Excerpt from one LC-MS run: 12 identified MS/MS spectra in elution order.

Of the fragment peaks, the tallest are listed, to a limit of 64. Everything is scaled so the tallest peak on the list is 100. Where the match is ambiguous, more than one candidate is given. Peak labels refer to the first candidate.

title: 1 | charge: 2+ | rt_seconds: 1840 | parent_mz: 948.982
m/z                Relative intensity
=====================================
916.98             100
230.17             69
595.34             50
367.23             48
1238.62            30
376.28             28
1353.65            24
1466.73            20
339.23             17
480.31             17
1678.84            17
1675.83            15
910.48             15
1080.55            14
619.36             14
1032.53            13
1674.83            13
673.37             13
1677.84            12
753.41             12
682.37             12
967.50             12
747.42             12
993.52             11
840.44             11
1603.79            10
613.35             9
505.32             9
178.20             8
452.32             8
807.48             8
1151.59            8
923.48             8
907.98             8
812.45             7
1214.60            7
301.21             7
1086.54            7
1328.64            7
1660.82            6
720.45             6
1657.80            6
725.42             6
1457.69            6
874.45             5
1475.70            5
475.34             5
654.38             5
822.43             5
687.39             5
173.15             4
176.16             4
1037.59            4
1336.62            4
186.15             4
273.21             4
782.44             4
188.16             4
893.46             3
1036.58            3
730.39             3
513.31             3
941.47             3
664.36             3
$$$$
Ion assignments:
y1	376.28
y2	505.32
y3	619.36
y4	747.42
y5	910.48
b1	367.23
b2	480.31
b3	595.34
b4	682.37
b5	753.41
b6	840.44
y4-NH3	730.39
y5-NH3	893.46
y6-CH4SO	993.52
y7-CH4SO	1080.55
y8-CH4SO	1151.59
y9-CH4SO	1238.62
y10-CH4SO	1353.65
y11-CH4SO	1466.73
b4-H2O	664.36
b6-H2O	822.43
b7-CH4SO	923.48
b8-CH4SO	1086.54
b9-CH4SO	1214.60
b10-CH4SO	1328.64
b11-CH4SO	1457.69
a1	339.23
a2	452.32
a4	654.38
a5	725.42
a6	812.45
prec-CH4SO(2+)	916.98
intact tag	230.17
Top hit: (+229.16)-HIDSASM(+15.99)YQNEK(+229.16) [very high]
Molecular formula: C75[13C]8H131N19[15N]2O27S; Bonds covered: 11 of 11; Organism: Mus musculus; Residues whose order the peaks leave open: none

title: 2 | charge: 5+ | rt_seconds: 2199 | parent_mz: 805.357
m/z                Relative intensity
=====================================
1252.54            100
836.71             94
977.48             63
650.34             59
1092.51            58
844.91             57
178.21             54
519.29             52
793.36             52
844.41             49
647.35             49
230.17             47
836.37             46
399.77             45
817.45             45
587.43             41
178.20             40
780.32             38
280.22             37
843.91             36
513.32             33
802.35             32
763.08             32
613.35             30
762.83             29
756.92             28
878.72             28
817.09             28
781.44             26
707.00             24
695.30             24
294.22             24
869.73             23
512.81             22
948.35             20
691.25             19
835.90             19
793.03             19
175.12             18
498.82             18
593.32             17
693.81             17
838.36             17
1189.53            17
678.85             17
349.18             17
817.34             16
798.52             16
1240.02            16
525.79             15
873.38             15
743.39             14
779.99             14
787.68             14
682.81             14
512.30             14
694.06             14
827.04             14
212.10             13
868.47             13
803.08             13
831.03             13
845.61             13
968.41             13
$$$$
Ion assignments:
y1	175.12
y3	349.18
y5	519.29
y6	647.35
y8	817.45
y9	977.48
y10	1092.51
y11	1252.54
y12(2+)	695.30
b1	587.43
b1(2+)	294.22
b3	798.52
b3(2+)	399.77
b5(2+)	512.81
b7(2+)	650.34
b8(2+)	678.85
b11(2+)	843.91
b17(3+)	793.03
b19(3+)	878.72
intact tag	230.17
b17(3+) isotope	793.36
b11(2+) isotope	844.41
b11(2+) 2nd isotope	844.91
Top hit: (+229.16)-K(+229.16)PNPEC(+57.02)DGQSDC(+57.02)RDGSDEQHC(+57.02)DC(+57.02)GLQGLSSR [very high]
Molecular formula: C151[13C]8H254N50[15N]2O62S4; Bonds covered: 16 of 30; Organism: Mus musculus; Residues whose order the peaks leave open: P2-N3, P4-E5, C6-D7, Q9-D11, C12-D17, E18-Q19, G24-L25, G27-L28

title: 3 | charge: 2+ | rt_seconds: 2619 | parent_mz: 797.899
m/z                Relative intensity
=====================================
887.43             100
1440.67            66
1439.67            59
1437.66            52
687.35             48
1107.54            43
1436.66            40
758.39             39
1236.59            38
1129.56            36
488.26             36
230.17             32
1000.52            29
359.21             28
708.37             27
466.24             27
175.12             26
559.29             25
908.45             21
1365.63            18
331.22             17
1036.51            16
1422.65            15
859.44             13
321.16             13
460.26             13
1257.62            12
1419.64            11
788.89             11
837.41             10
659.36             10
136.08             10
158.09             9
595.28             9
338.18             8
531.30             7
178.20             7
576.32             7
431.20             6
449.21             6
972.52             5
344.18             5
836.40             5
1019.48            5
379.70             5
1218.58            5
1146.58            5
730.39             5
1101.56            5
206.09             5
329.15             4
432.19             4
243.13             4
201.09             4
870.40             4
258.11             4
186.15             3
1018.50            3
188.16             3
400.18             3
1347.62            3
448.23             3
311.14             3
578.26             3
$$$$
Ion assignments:
y1	175.12
y2	338.18
y3	466.24
y4	595.28
y5	708.37
y6	837.41
y7	908.45
y8	1036.51
y9	1107.54
y10	1236.59
b1	359.21
b2	488.26
b3	559.29
b4	687.35
b5	758.39
b6	887.43
b7	1000.52
b8	1129.56
b9	1257.62
y1-NH3	158.09
y2-NH3	321.16
y3-H2O	448.23
y3-NH3	449.21
y4-NH3	578.26
y8-H2O	1018.50
y8-NH3	1019.48
y10-H2O	1218.58
b6-NH3	870.40
a1	331.22
a2	460.26
a3	531.30
a4	659.36
a5	730.39
a6	859.44
a7	972.52
a8	1101.56
prec-H2O(2+)	788.89
int. EA	201.09
int. EI	243.13
int. EQ	258.11
int. EAQ-H2O	311.14
int. EAQ	329.15
int. EAQA	400.18
imm(Y)	136.08
intact tag	230.17
Top hit: (+229.16)-EEAQAEIEQYR [very high]
Molecular formula: C65[13C]4H108N17[15N]O25; Bonds covered: 10 of 10; Organism: Mus musculus; Residues whose order the peaks leave open: none

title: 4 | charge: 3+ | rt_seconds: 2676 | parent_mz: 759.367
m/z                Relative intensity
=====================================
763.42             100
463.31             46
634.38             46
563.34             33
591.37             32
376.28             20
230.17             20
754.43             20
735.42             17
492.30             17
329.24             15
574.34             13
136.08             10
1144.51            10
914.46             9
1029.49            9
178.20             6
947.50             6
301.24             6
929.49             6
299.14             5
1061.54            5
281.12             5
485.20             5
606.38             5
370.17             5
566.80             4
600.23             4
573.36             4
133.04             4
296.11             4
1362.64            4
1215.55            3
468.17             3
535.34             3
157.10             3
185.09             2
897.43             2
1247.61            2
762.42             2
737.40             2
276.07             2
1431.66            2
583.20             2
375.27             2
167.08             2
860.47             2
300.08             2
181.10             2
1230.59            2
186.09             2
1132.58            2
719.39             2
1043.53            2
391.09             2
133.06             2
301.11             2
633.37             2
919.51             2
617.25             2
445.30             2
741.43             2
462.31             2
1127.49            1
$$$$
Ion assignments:
y1	376.28
y2	463.31
y3	591.37
y4	754.43
y5	914.46
y6	1029.49
y7	1144.51
y8	1215.55
b1	329.24
b2	492.30
b3	563.34
b4	634.38
b5	763.42
b6	860.47
b7	947.50
b8	1061.54
b9	1132.58
b10	1247.61
b11	1362.64
y2-H2O	445.30
y3-H2O	573.36
y3-NH3	574.34
y4-NH3	737.40
y5-NH3	897.43
y7-NH3	1127.49
b7-H2O	929.49
b8-H2O	1043.53
b10-NH3	1230.59
a1	301.24
a3	535.34
a4	606.38
a5	735.42
a7	919.51
int. PS-CO	157.10
int. PS-H2O	167.08
int. PS	185.09
int. NA	186.09
int. DC(+57.02)	276.07
int. PSN-H2O	281.12
int. PSN	299.14
int. NAD	301.11
int. PSNA	370.17
int. DDC(+57.02)	391.09
int. PSNAD	485.20
int. PSNADD	600.23
imm(C(cam))	133.04
imm(Y)	136.08
intact tag	230.17
Top hit: (+229.16)-VYAAEPSNADDC(+57.02)YQSK(+229.16) [very high]
Molecular formula: C92[13C]8H152N22[15N]2O34S; Bonds covered: 15 of 15; Organism: Mus musculus; Residues whose order the peaks leave open: none

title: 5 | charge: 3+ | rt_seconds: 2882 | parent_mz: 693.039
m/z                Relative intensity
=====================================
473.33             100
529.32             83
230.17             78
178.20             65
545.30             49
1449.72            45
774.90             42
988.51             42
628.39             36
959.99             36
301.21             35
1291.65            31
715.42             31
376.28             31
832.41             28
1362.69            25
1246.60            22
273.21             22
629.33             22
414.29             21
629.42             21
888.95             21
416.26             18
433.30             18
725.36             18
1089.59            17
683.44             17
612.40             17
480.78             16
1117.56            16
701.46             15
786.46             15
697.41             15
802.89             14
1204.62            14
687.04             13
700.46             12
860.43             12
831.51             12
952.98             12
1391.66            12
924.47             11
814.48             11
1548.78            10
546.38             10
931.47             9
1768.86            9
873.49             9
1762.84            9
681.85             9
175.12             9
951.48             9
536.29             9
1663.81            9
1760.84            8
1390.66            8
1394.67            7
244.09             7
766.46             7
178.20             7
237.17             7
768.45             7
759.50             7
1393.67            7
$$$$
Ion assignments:
y1	376.28
y2	473.33
y2(2+)	237.17
y4	700.46
y5	831.51
y5(2+)	416.26
y6(2+)	480.78
y7	1089.59
y7(2+)	545.30
y8	1204.62
y9	1291.65
y10	1362.69
y10(2+)	681.85
y11	1449.72
y11(2+)	725.36
y12	1548.78
y12(2+)	774.90
y13	1663.81
y13(2+)	832.41
y14(2+)	888.95
b1	301.21
b2	414.29
b3	529.32
b4	628.39
b5	715.42
b6	786.46
b7	873.49
b8	988.51
b9	1117.56
b10	1246.60
b13(2+)	802.89
y3-NH3	612.40
y4-NH3	683.44
y5-NH3	814.48
y7-H2O(2+)	536.29
b5-H2O	697.41
b6-H2O	768.45
a1	273.21
prec-H2O(3+)	687.04
intact tag	230.17
Top hit: (+229.16)-ALDVSASDEEMARPK(+229.16) [very high]
Molecular formula: C82[13C]8H151N21[15N]2O30S; Bonds covered: 13 of 14; Organism: Mus musculus; Residues whose order the peaks leave open: A12-R13

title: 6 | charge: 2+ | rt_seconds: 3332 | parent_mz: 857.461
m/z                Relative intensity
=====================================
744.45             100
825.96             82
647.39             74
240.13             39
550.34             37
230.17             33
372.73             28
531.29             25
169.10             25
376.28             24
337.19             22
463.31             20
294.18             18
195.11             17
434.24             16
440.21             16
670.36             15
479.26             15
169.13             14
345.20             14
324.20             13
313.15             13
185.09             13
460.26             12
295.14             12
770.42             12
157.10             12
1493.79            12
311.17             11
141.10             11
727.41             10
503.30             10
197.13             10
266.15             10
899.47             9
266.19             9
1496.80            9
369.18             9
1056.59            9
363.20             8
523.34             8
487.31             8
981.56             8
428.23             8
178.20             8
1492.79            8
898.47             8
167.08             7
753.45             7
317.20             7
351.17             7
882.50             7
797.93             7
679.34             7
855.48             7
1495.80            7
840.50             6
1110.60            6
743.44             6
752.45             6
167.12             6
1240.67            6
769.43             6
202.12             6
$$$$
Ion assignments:
y1	376.28
y2	523.34
y4	752.45
b1	345.20
b2-CH4SO	428.23
b4-CH4SO	670.36
b5-CH4SO	769.43
b6-CH4SO	898.47
a1	317.20
intact tag	230.17
Top hit: (+229.16)-DM(+15.99)IEVETQFK(+229.16) [high]
Molecular formula: C70[13C]8H126N14[15N]2O24S; Bonds covered: 4 of 9; Organism: Mus musculus; Residues whose order the peaks leave open: M2-E6, T7-Q8

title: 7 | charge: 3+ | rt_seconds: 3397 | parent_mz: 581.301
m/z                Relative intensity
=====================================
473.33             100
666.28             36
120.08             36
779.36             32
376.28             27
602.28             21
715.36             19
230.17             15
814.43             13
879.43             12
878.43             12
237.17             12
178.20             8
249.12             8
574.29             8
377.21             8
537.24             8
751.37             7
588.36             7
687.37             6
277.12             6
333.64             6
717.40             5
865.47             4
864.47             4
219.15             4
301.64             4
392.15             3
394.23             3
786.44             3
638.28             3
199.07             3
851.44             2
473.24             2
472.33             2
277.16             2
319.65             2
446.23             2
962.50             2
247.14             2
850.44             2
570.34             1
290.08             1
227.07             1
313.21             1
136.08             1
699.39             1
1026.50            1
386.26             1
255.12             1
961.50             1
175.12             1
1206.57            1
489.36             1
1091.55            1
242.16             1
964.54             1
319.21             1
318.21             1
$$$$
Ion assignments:
y1	376.28
y2	473.33
y2(2+)	237.17
y3	588.36
y4	717.40
y5	864.47
b1	377.21
b2	537.24
b3	666.28
b4	779.36
b5	878.43
y3-H2O	570.34
y4-H2O	699.39
b2-CH4SO	473.24
b3-CH4SO	602.28
b4-CH4SO	715.36
b5-CH4SO	814.43
b6-CH4SO	961.50
a3	638.28
a4	751.37
a5	850.44
int. VF-CO	219.15
int. VF	247.14
int. FE-CO	249.12
int. FE	277.12
int. C(+57.02)E	290.08
int. FED	392.15
imm(F)	120.08
intact tag	230.17
y5 isotope	865.47
b5 isotope	879.43
Top hit: (+229.16)-M(+15.99)C(+57.02)EIVFEDPK(+229.16) [very high]
Molecular formula: C71[13C]8H126N14[15N]2O23S2; Bonds covered: 9 of 9; Organism: Mus musculus; Residues whose order the peaks leave open: none

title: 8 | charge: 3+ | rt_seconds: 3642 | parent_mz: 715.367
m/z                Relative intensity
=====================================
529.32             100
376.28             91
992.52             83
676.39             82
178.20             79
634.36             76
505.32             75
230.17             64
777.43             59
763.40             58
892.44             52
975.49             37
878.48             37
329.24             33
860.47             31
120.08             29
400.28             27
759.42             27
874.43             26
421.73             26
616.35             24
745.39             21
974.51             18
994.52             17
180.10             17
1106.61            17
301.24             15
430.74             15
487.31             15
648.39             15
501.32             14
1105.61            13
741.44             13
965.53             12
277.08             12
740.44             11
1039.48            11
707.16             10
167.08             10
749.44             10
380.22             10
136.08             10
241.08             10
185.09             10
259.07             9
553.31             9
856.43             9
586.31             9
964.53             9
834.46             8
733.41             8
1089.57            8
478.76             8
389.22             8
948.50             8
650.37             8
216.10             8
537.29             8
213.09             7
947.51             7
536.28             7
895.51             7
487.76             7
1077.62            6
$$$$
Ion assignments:
y1	376.28
y2	505.32
y3	634.36
y4	763.40
y5	892.44
y6	1039.48
b1	329.24
b2	400.28
b3	529.32
b4	676.39
b5	777.43
b6	878.48
b7	992.52
b8	1105.61
y2-H2O	487.31
y3-H2O	616.35
y4-H2O	745.39
y5-H2O	874.43
y6-CH4SO	975.49
b5-H2O	759.42
b6-H2O	860.47
b7-H2O	974.51
a1	301.24
a3	501.32
a4	648.39
a5	749.44
a7	964.53
a8	1077.62
int. TN	216.10
int. M(+15.99)E-H2O	259.07
int. M(+15.99)E	277.08
imm(F)	120.08
intact tag	230.17
b8 isotope	1106.61
Top hit: (+229.16)-VAEFTTNLM(+15.99)EEEEK(+229.16) [very high]
Molecular formula: C87[13C]8H152N18[15N]2O33S; Bonds covered: 13 of 13; Organism: Mus musculus; Residues whose order the peaks leave open: none

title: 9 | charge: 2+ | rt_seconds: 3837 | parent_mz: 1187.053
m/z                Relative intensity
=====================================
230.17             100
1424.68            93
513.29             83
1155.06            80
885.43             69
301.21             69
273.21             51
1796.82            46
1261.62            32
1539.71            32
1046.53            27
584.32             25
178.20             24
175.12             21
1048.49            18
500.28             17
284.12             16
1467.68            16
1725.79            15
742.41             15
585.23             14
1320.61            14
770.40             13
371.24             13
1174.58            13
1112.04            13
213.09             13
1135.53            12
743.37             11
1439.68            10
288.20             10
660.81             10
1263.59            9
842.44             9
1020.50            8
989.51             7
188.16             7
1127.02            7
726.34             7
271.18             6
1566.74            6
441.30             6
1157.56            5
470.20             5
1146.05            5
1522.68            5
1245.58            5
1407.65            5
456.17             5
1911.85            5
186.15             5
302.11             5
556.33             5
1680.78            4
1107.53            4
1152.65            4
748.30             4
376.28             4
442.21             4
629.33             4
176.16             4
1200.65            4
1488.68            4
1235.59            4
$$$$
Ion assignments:
y1	175.12
y2	288.20
y12	1488.68
b1	301.21
b3	513.29
b4	584.32
b5	770.40
b6	885.43
b7	1048.49
b8	1135.53
b9	1263.59
b10	1320.61
b11	1467.68
b12	1566.74
b13	1680.78
y2-NH3	271.18
y3-CH4SO	371.24
y4-CH4SO	500.28
y5-CH4SO	629.33
y6-CH4SO	743.37
y7-CH4SO	842.44
y8-CH4SO	989.51
y9-CH4SO	1046.53
y10-CH4SO	1174.58
y11-CH4SO	1261.62
y12-CH4SO	1424.68
y13-CH4SO	1539.71
y14-CH4SO	1725.79
y15-CH4SO	1796.82
y16-CH4SO	1911.85
b9-H2O	1245.58
a1	273.21
a4	556.33
a5	742.41
a7	1020.50
a8	1107.53
a9	1235.59
a11	1439.68
prec-CH4SO(2+)	1155.06
int. PDA	284.12
int. PDAW	470.20
int. PDAWD	585.23
int. PDAWDY	748.30
intact tag	230.17
Top hit: (+229.16)-APDAWDYSQGFVNEEM(+15.99)IR [very high]
Molecular formula: C102[13C]4H154N25[15N]O34S; Bonds covered: 14 of 17; Organism: Mus musculus; Residues whose order the peaks leave open: P2-D3, E14-M16

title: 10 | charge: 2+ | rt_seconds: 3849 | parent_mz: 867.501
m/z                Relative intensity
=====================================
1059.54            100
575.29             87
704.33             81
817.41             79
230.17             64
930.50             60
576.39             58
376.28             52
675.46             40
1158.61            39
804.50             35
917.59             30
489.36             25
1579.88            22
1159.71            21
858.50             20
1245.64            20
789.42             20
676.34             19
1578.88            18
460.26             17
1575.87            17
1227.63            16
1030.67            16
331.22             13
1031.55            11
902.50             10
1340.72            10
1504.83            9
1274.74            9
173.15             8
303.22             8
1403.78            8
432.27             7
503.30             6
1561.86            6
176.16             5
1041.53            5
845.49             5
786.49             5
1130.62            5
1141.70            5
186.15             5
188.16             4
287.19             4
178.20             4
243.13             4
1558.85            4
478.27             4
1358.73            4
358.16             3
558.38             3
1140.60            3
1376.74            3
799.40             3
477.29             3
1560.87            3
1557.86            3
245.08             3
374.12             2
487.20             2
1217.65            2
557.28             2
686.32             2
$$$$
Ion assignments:
y1	376.28
y2	489.36
y3	576.39
y4	675.46
y5	804.50
y6	917.59
y7	1030.67
y8	1159.71
y9	1274.74
y10	1403.78
b1	331.22
b2	460.26
b3	575.29
b4	704.33
b5	817.41
b6	930.50
b7	1059.54
b8	1158.61
b9	1245.64
b10	1358.73
y3-H2O	558.38
y5-H2O	786.49
y8-H2O	1141.70
b3-H2O	557.28
b4-H2O	686.32
b5-H2O	799.40
b7-H2O	1041.53
b8-H2O	1140.60
b9-H2O	1227.63
b10-H2O	1340.72
a1	303.22
a2	432.27
a4	676.34
a5	789.42
a6	902.50
a7	1031.55
a8	1130.62
a9	1217.65
prec-H2O(2+)	858.50
int. EL	243.13
int. ED	245.08
int. DEL	358.16
int. EDE	374.12
int. EDEL	487.20
intact tag	230.17
Top hit: (+229.16)-TEDELLEVSLK(+229.16) [very high]
Molecular formula: C71[13C]8H134N14[15N]2O26; Bonds covered: 10 of 10; Organism: Mus musculus; Residues whose order the peaks leave open: none

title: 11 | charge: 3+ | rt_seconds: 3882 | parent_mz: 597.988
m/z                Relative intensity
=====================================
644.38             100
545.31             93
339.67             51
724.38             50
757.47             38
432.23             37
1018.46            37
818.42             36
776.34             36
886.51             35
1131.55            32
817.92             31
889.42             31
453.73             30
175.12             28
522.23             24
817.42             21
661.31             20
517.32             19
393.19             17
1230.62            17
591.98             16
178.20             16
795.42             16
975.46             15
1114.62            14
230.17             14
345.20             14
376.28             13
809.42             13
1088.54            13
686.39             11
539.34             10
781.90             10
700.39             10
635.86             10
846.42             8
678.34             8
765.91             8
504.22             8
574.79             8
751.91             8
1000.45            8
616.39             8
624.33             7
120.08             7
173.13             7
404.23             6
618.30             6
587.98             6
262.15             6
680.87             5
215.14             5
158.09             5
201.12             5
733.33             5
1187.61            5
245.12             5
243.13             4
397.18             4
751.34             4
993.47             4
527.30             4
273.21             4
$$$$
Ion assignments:
y1	175.12
y2	262.15
y3	393.19
y4	522.23
y5	678.34
y5(2+)	339.67
y6(2+)	397.18
y7(2+)	453.73
y9(2+)	574.79
y10(2+)	624.33
y11(2+)	680.87
y12(2+)	724.38
b1	345.20
b2	432.23
b3	545.31
b4	644.38
b5	757.47
b6	886.51
b8	1114.62
b9(2+)	635.86
b10(2+)	700.39
b11(2+)	765.91
b12(2+)	809.42
y1-NH3	158.09
y2-NH3	245.12
y4-H2O	504.22
y5-NH3	661.31
y6-NH3	776.34
y7-NH3	889.42
y8-NH3	1018.46
y9-NH3	1131.55
y10-NH3	1230.62
b3-H2O	527.30
a2	404.23
a3	517.32
a4	616.39
prec-H2O(3+)	591.98
int. SI-CO	173.13
int. SI	201.12
int. LE-CO	215.14
int. LE	243.13
intact tag	230.17
Top hit: (+229.16)-DSIVLELDREMSR [very high]
Molecular formula: C72[13C]4H131N20[15N]O26S; Bonds covered: 12 of 12; Organism: Mus musculus; Residues whose order the peaks leave open: none

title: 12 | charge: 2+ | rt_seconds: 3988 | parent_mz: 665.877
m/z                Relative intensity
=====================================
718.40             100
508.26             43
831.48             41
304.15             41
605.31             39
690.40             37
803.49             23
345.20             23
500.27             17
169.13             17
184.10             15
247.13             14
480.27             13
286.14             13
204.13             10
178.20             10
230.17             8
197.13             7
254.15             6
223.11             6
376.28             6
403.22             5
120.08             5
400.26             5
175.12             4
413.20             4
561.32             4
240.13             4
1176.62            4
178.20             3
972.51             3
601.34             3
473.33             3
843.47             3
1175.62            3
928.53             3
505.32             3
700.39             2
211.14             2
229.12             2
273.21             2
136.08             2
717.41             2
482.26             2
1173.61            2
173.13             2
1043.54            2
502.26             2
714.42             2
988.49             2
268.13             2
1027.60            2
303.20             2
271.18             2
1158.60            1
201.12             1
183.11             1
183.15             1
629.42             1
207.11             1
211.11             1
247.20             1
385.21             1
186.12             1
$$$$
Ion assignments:
y1	175.12
y8	988.49
b3	601.34
b4	714.42
b5	843.47
b6	972.51
b7	1043.54
y2-NH3	271.18
intact tag	230.17
Top hit: (+229.16)-IEELEEALR [high]
Molecular formula: C55[13C]4H100N13[15N]O20; Bonds covered: 7 of 8; Organism: Mus musculus; Residues whose order the peaks leave open: none

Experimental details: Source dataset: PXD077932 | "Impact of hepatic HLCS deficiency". The sample was obtained from Mus musculus. Study of how liver-specific loss of the biotin ligase Hlcs, which removes all biotin-dependent carboxylation, changes the liver proteome. Livers of 24 h fasted Hlcs floxed mice injected with eGFP (control) or iCre virus were pooled in one TMT 10-plex set and fractionated into 24 fractions. Digested with trypsin. Instrument and fragmentation method: Orbitrap Fusion Lumos, HCD.